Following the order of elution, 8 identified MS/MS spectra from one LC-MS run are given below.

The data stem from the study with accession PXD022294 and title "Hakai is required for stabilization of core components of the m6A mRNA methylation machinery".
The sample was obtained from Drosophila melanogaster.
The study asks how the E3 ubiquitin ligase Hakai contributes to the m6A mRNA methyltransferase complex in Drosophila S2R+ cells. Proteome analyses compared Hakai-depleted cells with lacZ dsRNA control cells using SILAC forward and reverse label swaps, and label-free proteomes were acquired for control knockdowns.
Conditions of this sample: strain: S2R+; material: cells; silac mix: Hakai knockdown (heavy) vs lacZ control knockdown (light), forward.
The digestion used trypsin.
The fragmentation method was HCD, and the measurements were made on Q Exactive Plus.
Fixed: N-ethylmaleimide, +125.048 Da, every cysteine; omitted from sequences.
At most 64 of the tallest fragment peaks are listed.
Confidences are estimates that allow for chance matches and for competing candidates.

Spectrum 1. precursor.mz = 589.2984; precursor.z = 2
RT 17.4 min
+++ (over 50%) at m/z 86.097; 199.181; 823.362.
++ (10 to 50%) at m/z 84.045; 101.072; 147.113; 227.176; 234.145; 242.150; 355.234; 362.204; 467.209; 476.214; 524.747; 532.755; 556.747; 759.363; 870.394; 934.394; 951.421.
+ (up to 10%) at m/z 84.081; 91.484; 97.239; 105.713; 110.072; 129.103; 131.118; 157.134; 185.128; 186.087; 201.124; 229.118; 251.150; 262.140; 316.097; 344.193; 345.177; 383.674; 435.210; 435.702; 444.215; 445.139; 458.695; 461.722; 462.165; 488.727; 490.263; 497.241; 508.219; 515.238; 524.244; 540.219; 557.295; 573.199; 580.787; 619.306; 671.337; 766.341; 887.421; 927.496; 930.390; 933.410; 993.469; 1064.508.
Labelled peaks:
84.05 → imm(Q-NH3)
84.08 → imm(K-NH3)
86.10 → imm(L/I)
101.07 → imm(Q)
129.10 → y(1)-H2O+
147.11 → y(1)+
186.09 → internal QG
199.18 → a(2)+
227.18 → b(2)+
234.15 → y(2)+
242.15 → internal LQ
344.19 → y(3)-H2O+
345.18 → y(3)-NH3+
355.23 → b(3)+
362.20 → y(3)+
383.67 → y(6)++
444.22 → y(8)-CH4SO++
462.17 → internal QGM[Oxidation]Q[Deamidated]
467.21 → y(8)-H2O++
476.21 → y(8)++
490.26 → y(4)+
524.24 → y(9)-NH3++
532.76 → y(9)++
557.30 → precursor-CH4SO++
580.79 → precursor-NH3++
619.31 → y(5)+
759.36 → y(7)-CH4SO+
766.34 → y(6)+
823.36 → y(7)+
887.42 → y(8)-CH4SO+
933.41 → y(8)-H2O+
934.39 → y(8)-NH3+
951.42 → y(8)+
1064.51 → y(9)+
Likeliest peptide: ILQGM[Oxidation]Q[Deamidated]QQSK
Confidence in the match: probable, 95%
Chemical formula: C48H84N14O18S
Protein match: Stress-induced-phosphoprotein 1 (Stip1, Q9VPN5)
Position in protein: 387-396
Protein's organism: Drosophila melanogaster

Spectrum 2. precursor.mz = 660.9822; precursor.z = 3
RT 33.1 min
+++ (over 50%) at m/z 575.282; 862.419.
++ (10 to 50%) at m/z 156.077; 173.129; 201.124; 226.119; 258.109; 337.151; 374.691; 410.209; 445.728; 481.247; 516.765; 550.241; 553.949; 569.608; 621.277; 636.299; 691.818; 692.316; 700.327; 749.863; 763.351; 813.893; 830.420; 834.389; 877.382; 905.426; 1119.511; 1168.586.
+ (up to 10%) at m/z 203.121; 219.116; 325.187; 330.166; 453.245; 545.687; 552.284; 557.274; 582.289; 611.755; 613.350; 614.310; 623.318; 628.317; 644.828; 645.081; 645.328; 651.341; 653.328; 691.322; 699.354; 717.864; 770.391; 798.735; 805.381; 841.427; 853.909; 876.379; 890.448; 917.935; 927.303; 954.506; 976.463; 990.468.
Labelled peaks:
226.12 → internal PQ
258.11 → b(3)+
325.19 → internal PQV
337.15 → b(4)-H2O+
453.25 → internal PQVQ
550.24 → y(4)+
575.28 → y(17)+++
582.29 → b(6)+
621.28 → y(5)+
628.32 → y(6)-CH4SO+
636.30 → y(13)++
691.32 → y(14)-H2O++
691.82 → y(14)-NH3++
692.32 → y(6)+
699.35 → y(7)-CH4SO+
700.33 → y(14)++
717.86 → y(15)-CH4SO++
749.86 → y(15)++
763.35 → y(7)+
770.39 → y(8)-CH4SO+
805.38 → y(16)-NH3++
813.89 → y(16)++
830.42 → y(17)-CH4SO++
834.39 → y(8)+
841.43 → y(9)-CH4SO+
853.91 → y(17)-NH3++
862.42 → y(17)++
905.43 → y(9)+
917.94 → y(18)-H2O++
976.46 → y(10)+
Likeliest peptide: GAQ[Deamidated]PQVQGTHAAAAAANNM[Oxidation]R
Confidence in the match: probable, 95%
Chemical formula: C79H129N29O29S
Protein match: Polyadenylate-binding protein (pAbp, P21187)
Position in protein: 469-488
Protein's organism: Drosophila melanogaster

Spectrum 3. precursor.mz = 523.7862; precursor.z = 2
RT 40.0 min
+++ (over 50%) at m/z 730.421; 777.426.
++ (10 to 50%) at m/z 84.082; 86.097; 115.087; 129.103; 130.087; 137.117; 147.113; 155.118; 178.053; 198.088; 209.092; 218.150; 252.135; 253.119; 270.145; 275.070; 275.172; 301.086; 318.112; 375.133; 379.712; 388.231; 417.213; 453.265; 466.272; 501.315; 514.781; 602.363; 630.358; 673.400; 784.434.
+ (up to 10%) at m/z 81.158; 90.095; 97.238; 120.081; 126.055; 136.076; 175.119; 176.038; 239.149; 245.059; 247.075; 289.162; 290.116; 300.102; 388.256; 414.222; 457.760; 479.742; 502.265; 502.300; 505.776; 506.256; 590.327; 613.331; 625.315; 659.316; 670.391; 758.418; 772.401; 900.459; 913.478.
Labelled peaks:
84.08 → imm(K-NH3)
86.10 → imm(L/I)
120.08 → imm(F)
129.10 → y(1)-H2O+
130.09 → y(1)-NH3+
147.11 → y(1)+
218.15 → y(2)+
252.14 → b(2)-H2O+
253.12 → b(2)-NH3+
270.15 → b(2)+
275.17 → y(3)+
388.26 → y(4)+
417.21 → b(3)+
453.27 → y(8)++
502.30 → y(5)+
514.78 → precursor-H2O++
613.33 → y(6)-NH3+
630.36 → y(6)+
659.32 → b(5)+
772.40 → b(6)+
777.43 → y(7)+
900.46 → b(8)+
Likeliest peptide: [Delta:H(2)C(2)]-DKFQNIGAK
Confidence in the match: probable, 85%
Could also be: other (outside chance, 15%)

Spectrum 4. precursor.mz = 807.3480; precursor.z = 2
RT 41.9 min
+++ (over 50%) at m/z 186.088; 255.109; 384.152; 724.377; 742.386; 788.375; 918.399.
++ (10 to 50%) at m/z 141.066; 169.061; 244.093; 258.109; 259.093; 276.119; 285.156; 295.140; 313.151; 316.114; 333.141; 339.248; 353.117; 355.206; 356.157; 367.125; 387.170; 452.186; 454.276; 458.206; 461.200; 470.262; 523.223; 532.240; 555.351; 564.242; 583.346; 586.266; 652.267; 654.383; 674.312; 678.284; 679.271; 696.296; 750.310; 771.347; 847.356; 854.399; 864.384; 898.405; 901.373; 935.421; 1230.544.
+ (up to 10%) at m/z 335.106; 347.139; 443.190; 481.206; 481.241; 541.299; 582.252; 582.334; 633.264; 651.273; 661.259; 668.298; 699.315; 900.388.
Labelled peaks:
141.07 → b(2)+
186.09 → internal QG
244.09 → internal NE
255.11 → b(3)+
258.11 → y(2)-H2O+
259.09 → y(2)-NH3+
276.12 → y(2)+
295.14 → internal PTN-H2O
313.15 → internal PTN
316.11 → y(3)-NH3+
333.14 → y(3)+
347.14 → internal M[Oxidation]AQ
356.16 → a(4)+
367.13 → b(4)-NH3+
384.15 → b(4)+
387.17 → internal PAAM[Oxidation]
443.19 → y(4)-H2O+
458.21 → internal PAAM[Oxidation]A
461.20 → y(4)+
481.21 → b(5)+
481.24 → internal PTNPA
532.24 → y(5)+
564.24 → b(6)-H2O+
582.25 → b(6)+
586.27 → internal PAAM[Oxidation]AQ
661.26 → y(6)-H2O+
668.30 → a(7)+
678.28 → b(7)-H2O+
679.27 → y(6)+
696.30 → b(7)+
750.31 → y(7)+
847.36 → b(9)-NH3+
854.40 → y(9)-CH4SO+
864.38 → b(9)+
900.39 → y(9)-H2O+
901.37 → y(9)-NH3+
918.40 → y(9)+
935.42 → b(10)+
1230.54 → y(12)+
Likeliest peptide: [Delta:H(2)C(2)]-GGNEPTNPAAM[Oxidation]AQGQE
Confidence in the match: probable, 85%
Could also be: other (outside chance, 15%)
Protein match: T-complex protein 1 subunit gamma (CCT3, P48605)
Position in protein: 529-544
Protein's organism: Drosophila melanogaster

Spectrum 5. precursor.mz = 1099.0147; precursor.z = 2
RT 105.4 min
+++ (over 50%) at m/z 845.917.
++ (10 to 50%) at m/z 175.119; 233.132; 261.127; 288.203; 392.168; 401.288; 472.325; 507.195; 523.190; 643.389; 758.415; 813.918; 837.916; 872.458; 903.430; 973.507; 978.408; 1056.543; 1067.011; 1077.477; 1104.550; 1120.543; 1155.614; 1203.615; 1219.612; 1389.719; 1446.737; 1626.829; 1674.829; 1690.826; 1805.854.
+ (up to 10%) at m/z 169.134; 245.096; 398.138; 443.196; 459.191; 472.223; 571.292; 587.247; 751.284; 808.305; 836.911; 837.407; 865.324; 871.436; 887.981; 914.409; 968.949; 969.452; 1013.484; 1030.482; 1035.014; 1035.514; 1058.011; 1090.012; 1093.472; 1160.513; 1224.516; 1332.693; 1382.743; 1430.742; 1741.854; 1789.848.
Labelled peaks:
175.12 → y(1)+
233.13 → a(2)+
261.13 → b(2)+
288.20 → y(2)+
392.17 → b(3)+
401.29 → y(3)+
443.20 → b(4)-CH4SO+
472.33 → y(4)+
507.20 → b(4)+
643.39 → y(6)+
758.42 → y(7)+
836.91 → y(16)-H2O++
837.41 → y(16)-NH3++
845.92 → y(16)++
872.46 → y(8)+
903.43 → y(17)++
968.95 → y(18)++
969.45 → y(18)++ M+1
973.51 → y(9)+
1067.01 → precursor-CH4SO++
1090.01 → precursor-H2O++
1093.47 → b(10)+
1104.55 → y(10)+
1160.51 → b(11)-CH4SO+
1203.62 → y(11)+
1224.52 → b(11)+
1430.74 → y(14)+
1690.83 → y(16)+
1805.85 → y(17)+
Likeliest peptide: M[Oxidation]LMDPM[Dioxidation]GGIVMTNDGNAILR
Confidence in the match: probable, 90%
Chemical formula: C89H153N25O31S4
Protein match: T-complex protein 1 subunit gamma (CCT3, P48605)
Position in protein: 50-69
Protein's organism: Drosophila melanogaster

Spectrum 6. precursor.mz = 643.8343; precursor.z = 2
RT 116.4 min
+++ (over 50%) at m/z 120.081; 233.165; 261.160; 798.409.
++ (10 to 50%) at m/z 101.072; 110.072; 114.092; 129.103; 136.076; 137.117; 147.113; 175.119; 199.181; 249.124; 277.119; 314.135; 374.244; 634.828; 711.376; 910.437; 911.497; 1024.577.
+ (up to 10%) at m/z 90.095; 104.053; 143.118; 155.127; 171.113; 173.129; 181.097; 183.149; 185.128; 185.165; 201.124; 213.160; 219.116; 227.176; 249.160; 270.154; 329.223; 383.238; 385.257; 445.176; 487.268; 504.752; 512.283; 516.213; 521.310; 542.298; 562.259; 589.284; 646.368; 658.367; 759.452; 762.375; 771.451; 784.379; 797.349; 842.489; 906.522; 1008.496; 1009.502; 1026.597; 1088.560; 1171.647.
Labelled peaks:
104.05 → imm(M)
110.07 → imm(H)
114.09 → a(1)+
120.08 → imm(F)
129.10 → y(1)-H2O+
147.11 → y(1)+
171.11 → a(2)+
181.10 → b(2)-H2O+
185.13 → internal AL
233.17 → internal FL-CO
261.16 → internal FL
314.14 → b(3)+
374.24 → y(3)+
445.18 → b(4)+
487.27 → y(8)++
504.75 → b(9)-H2O++
516.21 → b(5)+
521.31 → y(4)+
634.83 → precursor-H2O++
658.37 → y(5)+
771.45 → y(6)+
842.49 → y(7)+
1008.50 → b(9)-H2O+
1009.50 → b(9)-H2O+ M+1
1088.56 → y(9)+
Likeliest peptide: [Acetyl]-VGDMALHFLNK
Confidence in the match: probable, 85%
Could also be: other (outside chance, 15%)
Chemical formula: C58H91N15O16S
Protein match: T-complex protein 1 subunit theta (CCT8, Q7K3J0)
Position in protein: 297-307
Protein's organism: Drosophila melanogaster

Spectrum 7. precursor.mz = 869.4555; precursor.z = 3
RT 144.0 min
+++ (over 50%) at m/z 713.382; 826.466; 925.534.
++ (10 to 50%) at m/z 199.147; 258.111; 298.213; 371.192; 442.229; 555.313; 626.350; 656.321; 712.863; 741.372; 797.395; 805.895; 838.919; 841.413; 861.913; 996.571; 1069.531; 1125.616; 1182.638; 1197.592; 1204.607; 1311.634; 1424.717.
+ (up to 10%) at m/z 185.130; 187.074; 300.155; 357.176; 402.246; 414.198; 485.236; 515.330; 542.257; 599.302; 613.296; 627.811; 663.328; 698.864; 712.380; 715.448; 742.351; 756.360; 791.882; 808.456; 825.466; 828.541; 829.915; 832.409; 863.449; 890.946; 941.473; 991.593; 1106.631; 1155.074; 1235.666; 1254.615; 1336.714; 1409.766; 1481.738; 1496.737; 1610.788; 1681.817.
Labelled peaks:
185.13 → y(1)+
199.15 → b(2)+
298.21 → b(3)+
300.16 → internal LGE
357.18 → internal GLGE
371.19 → y(3)+
442.23 → y(4)+
555.31 → y(5)+
599.30 → b(10)++
626.35 → y(6)+
627.81 → b(11)++
656.32 → b(12)++
712.86 → b(13)++
713.38 → y(7)+
741.37 → b(14)++
805.90 → b(15)++
808.46 → y(8)-H2O+
826.47 → y(8)+
832.41 → b(16)-H2O++
841.41 → b(16)++
863.45 → precursor-H2O+++
890.95 → b(17)++
925.53 → y(9)+
941.47 → b(8)+
996.57 → y(10)+
1069.53 → b(9)+
1125.62 → y(11)+
1155.07 → y(22)++
1182.64 → y(12)+
1197.59 → b(10)+
1204.61 → y(23)++
1254.62 → b(11)+
1311.63 → b(12)+
1409.77 → y(15)+
1424.72 → b(13)+
1481.74 → b(14)+
1610.79 → b(15)+
1681.82 → b(16)+
Likeliest peptide: VVVVEDHYQQGGLGEAVLSALAGER[Label:13C(6)15N(4)]
Confidence in the match: secure, 99%
Chemical formula: C107[13C]6H182N28[15N]4O38
Protein match: transketolase (Tkt, Q9VHN7)
Position in protein: 560-584
Protein's organism: Drosophila melanogaster

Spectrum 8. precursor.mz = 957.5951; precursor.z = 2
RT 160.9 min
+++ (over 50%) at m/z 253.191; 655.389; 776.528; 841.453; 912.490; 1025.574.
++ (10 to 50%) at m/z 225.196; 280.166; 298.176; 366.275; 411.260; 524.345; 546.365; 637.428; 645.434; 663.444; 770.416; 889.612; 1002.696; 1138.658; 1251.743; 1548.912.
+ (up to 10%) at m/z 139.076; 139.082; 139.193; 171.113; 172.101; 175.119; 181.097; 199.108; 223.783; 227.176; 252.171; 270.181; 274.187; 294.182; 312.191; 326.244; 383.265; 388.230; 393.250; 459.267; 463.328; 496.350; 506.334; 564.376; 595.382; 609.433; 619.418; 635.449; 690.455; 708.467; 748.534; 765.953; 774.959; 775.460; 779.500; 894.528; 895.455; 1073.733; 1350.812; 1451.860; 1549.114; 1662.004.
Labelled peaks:
171.11 → internal VA
175.12 → y(1)+
181.10 → internal PT-H2O
199.11 → internal PT
225.20 → a(2)+
227.18 → internal LL
253.19 → b(2)+
274.19 → y(2)+
280.17 → internal PTV-H2O
294.18 → internal LPT-H2O
298.18 → internal PTV
312.19 → internal LPT
326.24 → internal VLL
366.28 → b(3)+
388.23 → y(3)+
411.26 → internal LPTV
459.27 → y(4)+
463.33 → b(4)+
524.35 → internal PTVLL
546.37 → b(5)-H2O+
564.38 → b(5)+
635.45 → a(6)+
637.43 → internal PTVLLL
645.43 → b(6)-H2O+
655.39 → y(6)+
663.44 → b(6)+
748.53 → a(7)+
765.95 → y(15)-H2O++
770.42 → y(7)+
774.96 → y(15)++
775.46 → y(15)++ M+1
776.53 → b(7)+
841.45 → y(8)+
889.61 → b(8)+
895.46 → y(9)-NH3+
912.49 → y(9)+
1002.70 → b(9)+
1025.57 → y(10)+
1073.73 → b(10)+
1138.66 → y(11)+
1251.74 → y(12)+
1350.81 → y(13)+
1451.86 → y(14)+
1548.91 → y(15)+
1662.00 → y(16)+
Likeliest peptide: [Delta:H(2)C(2)]-LLLPTVLLLAADPVANVR
Confidence in the match: probable, 85%
Could also be: other (outside chance, 15%)
Protein match: Serine/threonine-protein phosphatase PP2A 65 kDa regulatory subunit (Pp2A-29B, P36179)
Position in protein: 522-539
Protein's organism: Drosophila melanogaster